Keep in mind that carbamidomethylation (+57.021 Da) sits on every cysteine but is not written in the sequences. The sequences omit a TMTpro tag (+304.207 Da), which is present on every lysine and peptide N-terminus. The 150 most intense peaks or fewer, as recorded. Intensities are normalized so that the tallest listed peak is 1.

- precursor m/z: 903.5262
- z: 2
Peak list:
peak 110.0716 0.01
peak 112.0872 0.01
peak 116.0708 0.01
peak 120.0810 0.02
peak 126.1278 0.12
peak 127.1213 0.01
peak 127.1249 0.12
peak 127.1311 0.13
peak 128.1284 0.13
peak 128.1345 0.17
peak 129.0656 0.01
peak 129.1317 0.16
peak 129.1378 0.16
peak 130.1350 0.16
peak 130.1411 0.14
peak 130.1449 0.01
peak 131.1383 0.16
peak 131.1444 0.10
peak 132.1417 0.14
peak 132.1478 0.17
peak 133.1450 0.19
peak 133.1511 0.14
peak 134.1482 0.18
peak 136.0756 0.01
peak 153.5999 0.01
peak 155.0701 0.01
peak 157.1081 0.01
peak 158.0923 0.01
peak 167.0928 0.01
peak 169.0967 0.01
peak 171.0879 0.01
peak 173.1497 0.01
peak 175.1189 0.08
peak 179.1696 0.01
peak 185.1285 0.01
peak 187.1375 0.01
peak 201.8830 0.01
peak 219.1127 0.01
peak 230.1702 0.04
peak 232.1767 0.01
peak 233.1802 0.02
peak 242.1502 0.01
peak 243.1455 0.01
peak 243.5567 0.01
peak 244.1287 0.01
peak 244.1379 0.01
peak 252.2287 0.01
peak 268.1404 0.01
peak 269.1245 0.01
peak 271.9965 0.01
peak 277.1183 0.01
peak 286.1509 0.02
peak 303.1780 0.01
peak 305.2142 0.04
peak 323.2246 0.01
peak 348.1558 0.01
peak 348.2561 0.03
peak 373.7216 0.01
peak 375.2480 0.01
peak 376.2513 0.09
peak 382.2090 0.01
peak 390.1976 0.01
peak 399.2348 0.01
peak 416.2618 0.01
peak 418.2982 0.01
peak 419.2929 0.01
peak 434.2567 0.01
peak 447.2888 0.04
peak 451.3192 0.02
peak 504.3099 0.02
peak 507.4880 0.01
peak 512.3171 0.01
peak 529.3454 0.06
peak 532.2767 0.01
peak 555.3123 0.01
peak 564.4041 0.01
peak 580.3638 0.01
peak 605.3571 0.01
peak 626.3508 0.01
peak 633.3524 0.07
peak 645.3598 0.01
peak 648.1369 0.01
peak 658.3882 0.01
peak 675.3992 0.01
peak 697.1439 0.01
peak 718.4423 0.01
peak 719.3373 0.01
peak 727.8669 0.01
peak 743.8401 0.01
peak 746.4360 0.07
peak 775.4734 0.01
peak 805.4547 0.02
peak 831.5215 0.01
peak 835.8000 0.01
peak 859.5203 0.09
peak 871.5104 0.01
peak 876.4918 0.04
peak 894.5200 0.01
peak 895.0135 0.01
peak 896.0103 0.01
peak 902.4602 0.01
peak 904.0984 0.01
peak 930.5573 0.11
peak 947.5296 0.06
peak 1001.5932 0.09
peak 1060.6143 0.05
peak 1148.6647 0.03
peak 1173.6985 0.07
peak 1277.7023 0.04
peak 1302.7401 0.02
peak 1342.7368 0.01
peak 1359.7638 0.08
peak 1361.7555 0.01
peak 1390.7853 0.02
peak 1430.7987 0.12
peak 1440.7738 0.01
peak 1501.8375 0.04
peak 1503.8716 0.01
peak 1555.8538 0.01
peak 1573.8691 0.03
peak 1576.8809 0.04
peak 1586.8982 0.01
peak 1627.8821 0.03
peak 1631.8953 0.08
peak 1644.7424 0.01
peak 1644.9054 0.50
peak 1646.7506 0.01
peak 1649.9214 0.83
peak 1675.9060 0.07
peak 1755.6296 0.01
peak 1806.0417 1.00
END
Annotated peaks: 175.1189 (y1), 303.1780 (y2), 416.2618 (y3), 529.3454 (y4), 658.3882 (y5), 805.4547 (y6), 876.4918 (y7), 947.5296 (y8), 1060.6143 (y9), 1173.6985 (y10), 1302.7401 (y11), 1359.7638 (y12), 1430.7987 (y13), 376.2513 (b1), 447.2888 (b2), 504.3099 (b3), 633.3524 (b4), 746.4360 (b5), 859.5203 (b6), 930.5573 (b7), 1001.5932 (b8), 1148.6647 (b9), 1277.7023 (b10), 1390.7853 (b11), 1503.8716 (b12), 157.1081 (y1-H2O), 158.0923 (y1-NH3), 286.1509 (y2-NH3), 399.2348 (y3-NH3), 512.3171 (y4-NH3), 1342.7368 (y12-NH3), 348.2561 (a1), 419.2929 (a2), 605.3571 (a4), 718.4423 (a5), 831.5215 (a6), 894.5200 (precursor-H2O(2+)), 1806.0417 (precursor), 348.1558 (AFE internal), 112.0872 (imm. R-NH3), 120.0810 (imm. F), 305.2142 (tag ion), 126.1278 (reporter), 127.1213 (reporter), 127.1249 (reporter), 127.1311 (reporter), 128.1284 (reporter), 128.1345 (reporter), 129.1317 (reporter), 129.1378 (reporter), 130.1350 (reporter), 130.1411 (reporter), 130.1449 (reporter), 131.1383 (reporter), 131.1444 (reporter), 132.1417 (reporter), 132.1478 (reporter), 133.1450 (reporter), 133.1511 (reporter), 134.1482 (reporter), 895.0135 (precursor-H2O(2+) M+1)
Peptide call: AAGELLAAFELIQR
Conf.: almost certain
Mods: only the fixed ones | Error: +0.4 ppm | Share of listed intensity explained: 71% | Backbone bonds with an ion: 13 of 13 | Protein match: Dysferlin (DYSF, A0A9F2N8G5) | Residues: 1260-1273 | Organism: Python bivittatus | Observed mass: 1805.038 Da | Order not fixed by the main ion series: none

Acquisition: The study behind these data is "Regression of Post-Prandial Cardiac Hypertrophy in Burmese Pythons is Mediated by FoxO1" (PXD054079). Sample from Python bivittatus. The sample: material: heart ventricle tissue; mixed: pooled feeding timepoints (TMT multiplex). The sample was digested using trypsin. Instrument of acquisition: Q Exactive HF-X. These are deconvoluted peaks, so an ion of higher charge, the precursor included, can appear at its 1+ m/z.